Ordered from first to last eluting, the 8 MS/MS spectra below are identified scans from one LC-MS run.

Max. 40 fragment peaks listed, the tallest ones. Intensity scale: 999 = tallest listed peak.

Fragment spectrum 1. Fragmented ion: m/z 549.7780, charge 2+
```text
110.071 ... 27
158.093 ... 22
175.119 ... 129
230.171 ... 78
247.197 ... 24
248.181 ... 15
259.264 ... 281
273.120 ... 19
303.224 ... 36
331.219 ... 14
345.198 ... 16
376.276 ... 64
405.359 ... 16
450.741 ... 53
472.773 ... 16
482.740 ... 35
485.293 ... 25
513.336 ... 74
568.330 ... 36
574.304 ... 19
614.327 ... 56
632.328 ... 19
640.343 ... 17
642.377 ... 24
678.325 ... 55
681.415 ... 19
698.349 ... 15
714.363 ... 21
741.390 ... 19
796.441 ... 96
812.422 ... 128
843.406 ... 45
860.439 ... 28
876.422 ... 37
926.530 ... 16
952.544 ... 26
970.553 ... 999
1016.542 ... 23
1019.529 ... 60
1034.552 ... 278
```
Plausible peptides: {"[+229.1629]-TM[+15.9949]AM[+15.9949]LDR": "90%"}
Error: +0.2 ppm
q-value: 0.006
Protein: Protein translocase subunit SecA (secA, P28366)
Stretches of unproven order: M2-D6
Assignments:
```text
110.071 ... 27 (?)
158.093 ... 22 (y1-NH3)
175.119 ... 129 (y1)
230.171 ... 78 (tag ion)
247.197 ... 24 (?)
248.181 ... 15 (?)
259.264 ... 281 (?)
273.120 ... 19 (y2-NH3)
303.224 ... 36 (a1)
331.219 ... 14 (b1)
345.198 ... 16 (?)
376.276 ... 64 (?)
405.359 ... 16 (?)
450.741 ... 53 (?)
472.773 ... 16 (?)
482.740 ... 35 (?)
485.293 ... 25 (b3-CH4SO)
513.336 ... 74 (?)
568.330 ... 36 (?)
574.304 ... 19 (?)
614.327 ... 56 (?)
632.328 ... 19 (b4-CH4SO)
640.343 ... 17 (?)
642.377 ... 24 (?)
678.325 ... 55 (b4-H2O)
681.415 ... 19 (?)
698.349 ... 15 (?)
714.363 ... 21 (?)
741.390 ... 19 (?)
796.441 ... 96 (?)
812.422 ... 128 (?)
843.406 ... 45 (?)
860.439 ... 28 (b6-CH4SO)
876.422 ... 37 (?)
926.530 ... 16 (?)
952.544 ... 26 (?)
970.553 ... 999 (?)
1016.542 ... 23 (?)
1019.529 ... 60 (?)
1034.552 ... 278 (?)
```

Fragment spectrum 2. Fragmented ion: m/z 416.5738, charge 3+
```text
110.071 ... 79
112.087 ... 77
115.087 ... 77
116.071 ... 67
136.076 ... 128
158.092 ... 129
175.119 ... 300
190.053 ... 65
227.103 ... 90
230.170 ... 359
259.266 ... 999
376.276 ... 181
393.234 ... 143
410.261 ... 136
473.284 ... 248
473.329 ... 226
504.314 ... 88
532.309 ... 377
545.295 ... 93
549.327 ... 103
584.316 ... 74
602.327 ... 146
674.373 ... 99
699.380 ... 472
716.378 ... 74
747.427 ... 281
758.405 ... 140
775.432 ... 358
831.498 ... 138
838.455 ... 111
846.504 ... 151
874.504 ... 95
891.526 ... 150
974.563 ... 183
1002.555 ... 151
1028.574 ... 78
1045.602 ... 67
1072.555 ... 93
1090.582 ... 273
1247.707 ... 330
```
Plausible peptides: {"[+229.1629]-YRPEVQAR": "99%"}
Error: +0.8 ppm
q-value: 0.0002
Protein: scyllo-inositol 2-dehydrogenase (NADP(+)) IolW (iolW, O32223)
Stretches of unproven order: none
Assignments:
```text
110.071 ... 79 (?)
112.087 ... 77 (immonium R-NH3)
115.087 ... 77 (?)
116.071 ... 67 (?)
136.076 ... 128 (immonium Y)
158.092 ... 129 (y1-NH3)
175.119 ... 300 (y1)
190.053 ... 65 (?)
227.103 ... 90 (internal PE)
230.170 ... 359 (tag ion)
259.266 ... 999 (?)
376.276 ... 181 (?)
393.234 ... 143 (b1)
410.261 ... 136 (?)
473.284 ... 248 (y4)
473.329 ... 226 (?)
504.314 ... 88 (?)
532.309 ... 377 (b2-NH3)
545.295 ... 93 (?)
549.327 ... 103 (?)
584.316 ... 74 (y5-H2O)
602.327 ... 146 (y5)
674.373 ... 99 (?)
699.380 ... 472 (y6)
716.378 ... 74 (?)
747.427 ... 281 (?)
758.405 ... 140 (b4-NH3)
775.432 ... 358 (b4)
831.498 ... 138 (?)
838.455 ... 111 (y7-NH3)
846.504 ... 151 (a5)
874.504 ... 95 (b5)
891.526 ... 150 (?)
974.563 ... 183 (a6)
1002.555 ... 151 (b6)
1028.574 ... 78 (?)
1045.602 ... 67 (?)
1072.555 ... 93 (?)
1090.582 ... 273 (?)
1247.707 ... 330 (precursor)
```

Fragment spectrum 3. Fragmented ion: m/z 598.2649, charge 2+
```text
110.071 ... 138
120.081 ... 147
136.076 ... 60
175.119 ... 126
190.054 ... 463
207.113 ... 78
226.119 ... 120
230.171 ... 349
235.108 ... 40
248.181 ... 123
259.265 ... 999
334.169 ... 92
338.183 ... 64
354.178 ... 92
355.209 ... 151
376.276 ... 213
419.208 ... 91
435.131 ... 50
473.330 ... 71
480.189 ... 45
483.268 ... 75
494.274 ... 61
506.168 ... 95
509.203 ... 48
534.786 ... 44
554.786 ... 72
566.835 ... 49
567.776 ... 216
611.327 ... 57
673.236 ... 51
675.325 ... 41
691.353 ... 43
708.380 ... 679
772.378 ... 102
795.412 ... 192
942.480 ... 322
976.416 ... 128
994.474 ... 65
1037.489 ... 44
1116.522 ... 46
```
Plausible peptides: {"[+42.0106]-M[+15.9949]FSPQQPM[+15.9949]R": "99%"}
Error: -0.8 ppm
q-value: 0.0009
Protein: Uncharacterized protein YqfQ (yqfQ, P54474)
Stretches of unproven order: F2-S3, P7-M8
Assignments:
```text
110.071 ... 138 (?)
120.081 ... 147 (immonium F)
136.076 ... 60 (?)
175.119 ... 126 (y1)
190.054 ... 463 (b1)
207.113 ... 78 (?)
226.119 ... 120 (?)
230.171 ... 349 (?)
235.108 ... 40 (?)
248.181 ... 123 (?)
259.265 ... 999 (?)
334.169 ... 92 (?)
338.183 ... 64 (?)
354.178 ... 92 (?)
355.209 ... 151 (y3-CH4SO)
376.276 ... 213 (?)
419.208 ... 91 (y3)
435.131 ... 50 (?)
473.330 ... 71 (?)
480.189 ... 45 (?)
483.268 ... 75 (y4-CH4SO)
494.274 ... 61 (?)
506.168 ... 95 (?)
509.203 ... 48 (?)
534.786 ... 44 (?)
554.786 ... 72 (?)
566.835 ... 49 (?)
567.776 ... 216 (?)
611.327 ... 57 (y5-CH4SO)
673.236 ... 51 (?)
675.325 ... 41 (y5)
691.353 ... 43 (?)
708.380 ... 679 (y6-CH4SO)
772.378 ... 102 (y6)
795.412 ... 192 (y7-CH4SO)
942.480 ... 322 (y8-CH4SO)
976.416 ... 128 (?)
994.474 ... 65 (?)
1037.489 ... 44 (?)
1116.522 ... 46 (?)
```

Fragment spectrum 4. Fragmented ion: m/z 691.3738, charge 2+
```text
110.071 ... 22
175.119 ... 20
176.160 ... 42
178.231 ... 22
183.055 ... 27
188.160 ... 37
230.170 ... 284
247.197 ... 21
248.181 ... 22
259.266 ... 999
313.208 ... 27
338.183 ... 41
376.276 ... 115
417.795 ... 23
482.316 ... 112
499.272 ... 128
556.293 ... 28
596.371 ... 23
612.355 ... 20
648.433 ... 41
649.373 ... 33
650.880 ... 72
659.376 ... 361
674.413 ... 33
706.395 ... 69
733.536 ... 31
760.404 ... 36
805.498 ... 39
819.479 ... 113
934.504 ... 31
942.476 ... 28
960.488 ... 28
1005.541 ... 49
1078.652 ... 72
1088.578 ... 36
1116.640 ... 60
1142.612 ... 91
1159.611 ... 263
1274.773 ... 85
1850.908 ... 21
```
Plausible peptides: {"[+229.1629]-M[+15.9949]ADLGGSEK[+229.1629]": "90%"}
Error: +0.4 ppm
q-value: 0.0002
Protein: Uncharacterized ABC transporter ATP-binding protein YkpA (ykpA, O31716)
Stretches of unproven order: G6-E8
Assignments:
```text
110.071 ... 22 (?)
175.119 ... 20 (?)
176.160 ... 42 (?)
178.231 ... 22 (?)
183.055 ... 27 (?)
188.160 ... 37 (?)
230.170 ... 284 (tag ion)
247.197 ... 21 (?)
248.181 ... 22 (?)
259.266 ... 999 (?)
313.208 ... 27 (?)
338.183 ... 41 (?)
376.276 ... 115 (y1)
417.795 ... 23 (?)
482.316 ... 112 (?)
499.272 ... 128 (b3-CH4SO)
556.293 ... 28 (?)
596.371 ... 23 (?)
612.355 ... 20 (b4-CH4SO)
648.433 ... 41 (?)
649.373 ... 33 (y4)
650.880 ... 72 (?)
659.376 ... 361 (precursor-CH4SO^2)
674.413 ... 33 (?)
706.395 ... 69 (y5)
733.536 ... 31 (?)
760.404 ... 36 (?)
805.498 ... 39 (?)
819.479 ... 113 (y6)
934.504 ... 31 (y7)
942.476 ... 28 (b8-CH4SO)
960.488 ... 28 (?)
1005.541 ... 49 (y8)
1078.652 ... 72 (?)
1088.578 ... 36 (?)
1116.640 ... 60 (?)
1142.612 ... 91 (?)
1159.611 ... 263 (?)
1274.773 ... 85 (?)
1850.908 ... 21 (?)
```

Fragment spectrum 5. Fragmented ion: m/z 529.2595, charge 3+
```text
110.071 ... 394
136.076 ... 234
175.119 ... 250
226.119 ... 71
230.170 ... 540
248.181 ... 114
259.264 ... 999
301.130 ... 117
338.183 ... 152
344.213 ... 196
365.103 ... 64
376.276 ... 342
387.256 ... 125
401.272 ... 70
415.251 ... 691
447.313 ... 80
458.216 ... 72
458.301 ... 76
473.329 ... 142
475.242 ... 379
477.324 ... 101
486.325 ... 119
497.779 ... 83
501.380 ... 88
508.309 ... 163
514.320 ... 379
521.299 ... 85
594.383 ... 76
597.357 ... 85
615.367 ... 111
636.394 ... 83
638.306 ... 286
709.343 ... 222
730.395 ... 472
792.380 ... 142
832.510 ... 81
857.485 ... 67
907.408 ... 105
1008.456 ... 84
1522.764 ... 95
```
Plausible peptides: {"[+229.1629]-NAVTDM[+15.9949]AYHYR": "99%"}
Error: +0.6 ppm
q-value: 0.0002
Protein: UV DNA damage endonuclease (uvsE, P45864)
Stretches of unproven order: none
Assignments:
```text
110.071 ... 394 (immonium H)
136.076 ... 234 (immonium Y)
175.119 ... 250 (y1)
226.119 ... 71 (?)
230.170 ... 540 (tag ion)
248.181 ... 114 (?)
259.264 ... 999 (?)
301.130 ... 117 (internal YH)
338.183 ... 152 (y2)
344.213 ... 196 (b1)
365.103 ... 64 (?)
376.276 ... 342 (?)
387.256 ... 125 (a2)
401.272 ... 70 (?)
415.251 ... 691 (b2)
447.313 ... 80 (?)
458.216 ... 72 (y3-NH3)
458.301 ... 76 (?)
473.329 ... 142 (?)
475.242 ... 379 (y3)
477.324 ... 101 (?)
486.325 ... 119 (a3)
497.779 ... 83 (?)
501.380 ... 88 (?)
508.309 ... 163 (?)
514.320 ... 379 (b3)
521.299 ... 85 (?)
594.383 ... 76 (?)
597.357 ... 85 (b4-H2O)
615.367 ... 111 (b4)
636.394 ... 83 (?)
638.306 ... 286 (y4)
709.343 ... 222 (y5)
730.395 ... 472 (b5)
792.380 ... 142 (y6-CH4SO)
832.510 ... 81 (?)
857.485 ... 67 (?)
907.408 ... 105 (y7-CH4SO)
1008.456 ... 84 (y8-CH4SO)
1522.764 ... 95 (?)
```

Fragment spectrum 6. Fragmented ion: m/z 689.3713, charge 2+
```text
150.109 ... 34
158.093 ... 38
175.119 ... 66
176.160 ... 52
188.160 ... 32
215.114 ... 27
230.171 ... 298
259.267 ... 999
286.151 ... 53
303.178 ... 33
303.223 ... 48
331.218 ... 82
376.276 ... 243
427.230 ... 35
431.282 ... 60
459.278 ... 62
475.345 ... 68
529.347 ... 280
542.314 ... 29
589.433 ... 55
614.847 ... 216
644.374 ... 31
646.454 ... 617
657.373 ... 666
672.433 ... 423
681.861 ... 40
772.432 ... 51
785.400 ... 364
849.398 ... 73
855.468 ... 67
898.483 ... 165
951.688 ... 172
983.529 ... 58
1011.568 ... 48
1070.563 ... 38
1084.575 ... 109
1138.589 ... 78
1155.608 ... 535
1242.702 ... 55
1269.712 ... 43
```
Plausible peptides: {"[+229.1629]-TQM[+15.9949]QDIIAGR": "90%"}
Error: -0.3 ppm
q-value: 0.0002
Protein: PTS system glucose-specific EIICBA component (ptsG, P20166)
Stretches of unproven order: A8-G9
Assignments:
```text
150.109 ... 34 (?)
158.093 ... 38 (y1-NH3)
175.119 ... 66 (y1)
176.160 ... 52 (?)
188.160 ... 32 (?)
215.114 ... 27 (y2-NH3)
230.171 ... 298 (tag ion)
259.267 ... 999 (?)
286.151 ... 53 (y3-NH3)
303.178 ... 33 (y3)
303.223 ... 48 (a1)
331.218 ... 82 (b1)
376.276 ... 243 (?)
427.230 ... 35 (?)
431.282 ... 60 (a2)
459.278 ... 62 (b2)
475.345 ... 68 (?)
529.347 ... 280 (y5)
542.314 ... 29 (b3-CH4SO)
589.433 ... 55 (?)
614.847 ... 216 (?)
644.374 ... 31 (y6)
646.454 ... 617 (?)
657.373 ... 666 (precursor-CH4SO^2)
672.433 ... 423 (?)
681.861 ... 40 (?)
772.432 ... 51 (y7)
785.400 ... 364 (b5-CH4SO)
849.398 ... 73 (b5)
855.468 ... 67 (y8-CH4SO)
898.483 ... 165 (b6-CH4SO)
951.688 ... 172 (?)
983.529 ... 58 (y9-CH4SO)
1011.568 ... 48 (b7-CH4SO)
1070.563 ... 38 (?)
1084.575 ... 109 (?)
1138.589 ... 78 (?)
1155.608 ... 535 (?)
1242.702 ... 55 (?)
1269.712 ... 43 (?)
```

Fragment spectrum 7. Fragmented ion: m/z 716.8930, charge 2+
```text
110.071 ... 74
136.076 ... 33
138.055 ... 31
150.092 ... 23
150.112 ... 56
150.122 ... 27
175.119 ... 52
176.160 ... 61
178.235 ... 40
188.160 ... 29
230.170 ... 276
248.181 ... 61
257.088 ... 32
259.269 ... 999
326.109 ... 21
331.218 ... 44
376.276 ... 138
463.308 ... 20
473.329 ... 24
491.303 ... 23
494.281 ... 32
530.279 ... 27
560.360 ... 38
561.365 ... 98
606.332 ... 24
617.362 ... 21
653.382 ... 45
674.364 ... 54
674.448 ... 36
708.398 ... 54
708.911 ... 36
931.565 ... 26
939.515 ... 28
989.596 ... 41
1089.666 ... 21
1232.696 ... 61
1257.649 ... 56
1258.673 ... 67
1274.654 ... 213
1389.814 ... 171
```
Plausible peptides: {"[+229.1629]-TYPHVDDK[+229.1629]": "90%"}
Error: -3.4 ppm
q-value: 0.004
Protein: Uncharacterized protein YyaL (yyaL, P37512)
Stretches of unproven order: P3-V5
Assignments:
```text
110.071 ... 74 (immonium H)
136.076 ... 33 (immonium Y)
138.055 ... 31 (?)
150.092 ... 23 (?)
150.112 ... 56 (?)
150.122 ... 27 (?)
175.119 ... 52 (?)
176.160 ... 61 (?)
178.235 ... 40 (?)
188.160 ... 29 (?)
230.170 ... 276 (tag ion)
248.181 ... 61 (?)
257.088 ... 32 (?)
259.269 ... 999 (?)
326.109 ... 21 (?)
331.218 ... 44 (b1)
376.276 ... 138 (y1)
463.308 ... 20 (?)
473.329 ... 24 (?)
491.303 ... 23 (y2)
494.281 ... 32 (b2)
530.279 ... 27 (?)
560.360 ... 38 (?)
561.365 ... 98 (?)
606.332 ... 24 (y3)
617.362 ... 21 (?)
653.382 ... 45 (?)
674.364 ... 54 (?)
674.448 ... 36 (?)
708.398 ... 54 (?)
708.911 ... 36 (?)
931.565 ... 26 (?)
939.515 ... 28 (y6)
989.596 ... 41 (?)
1089.666 ... 21 (?)
1232.696 ... 61 (?)
1257.649 ... 56 (?)
1258.673 ... 67 (?)
1274.654 ... 213 (?)
1389.814 ... 171 (?)
```

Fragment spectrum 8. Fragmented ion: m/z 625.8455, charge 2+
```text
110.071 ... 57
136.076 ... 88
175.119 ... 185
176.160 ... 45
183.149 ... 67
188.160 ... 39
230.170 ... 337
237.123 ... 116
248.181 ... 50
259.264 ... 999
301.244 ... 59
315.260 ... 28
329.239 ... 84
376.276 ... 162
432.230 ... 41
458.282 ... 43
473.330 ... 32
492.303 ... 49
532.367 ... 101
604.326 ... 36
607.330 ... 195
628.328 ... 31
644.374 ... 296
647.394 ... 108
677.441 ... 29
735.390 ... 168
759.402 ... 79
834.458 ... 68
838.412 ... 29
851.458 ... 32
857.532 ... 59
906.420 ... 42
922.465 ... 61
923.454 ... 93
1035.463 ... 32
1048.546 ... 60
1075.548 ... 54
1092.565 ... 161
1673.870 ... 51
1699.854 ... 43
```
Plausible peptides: {"[+229.1629]-VYDQVLER": "90%"}
Error: -8.4 ppm
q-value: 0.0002
Protein: 1-pyrroline-5-carboxylate dehydrogenase 2 (putC, P94391)
Stretches of unproven order: L6-E7
Assignments:
```text
110.071 ... 57 (?)
136.076 ... 88 (immonium Y)
175.119 ... 185 (y1)
176.160 ... 45 (?)
183.149 ... 67 (?)
188.160 ... 39 (?)
230.170 ... 337 (tag ion)
237.123 ... 116 (?)
248.181 ... 50 (?)
259.264 ... 999 (?)
301.244 ... 59 (a1)
315.260 ... 28 (?)
329.239 ... 84 (b1)
376.276 ... 162 (?)
432.230 ... 41 (?)
458.282 ... 43 (?)
473.330 ... 32 (?)
492.303 ... 49 (b2)
532.367 ... 101 (?)
604.326 ... 36 (?)
607.330 ... 195 (b3)
628.328 ... 31 (?)
644.374 ... 296 (y5)
647.394 ... 108 (?)
677.441 ... 29 (?)
735.390 ... 168 (b4)
759.402 ... 79 (y6)
834.458 ... 68 (b5)
838.412 ... 29 (?)
851.458 ... 32 (?)
857.532 ... 59 (?)
906.420 ... 42 (?)
922.465 ... 61 (y7)
923.454 ... 93 (?)
1035.463 ... 32 (?)
1048.546 ... 60 (?)
1075.548 ... 54 (?)
1092.565 ... 161 (?)
1673.870 ... 51 (?)
1699.854 ... 43 (?)
```

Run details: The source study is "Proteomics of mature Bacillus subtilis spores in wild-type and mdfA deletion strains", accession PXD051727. Taxonomy: Bacillus subtilis PY79. Conditions of this sample: strain: PY79; material: mature spores; extract: high pH reversed-phase peptide fraction; fraction: 2. The digestion used trypsin. Note that the instrument was Orbitrap Fusion.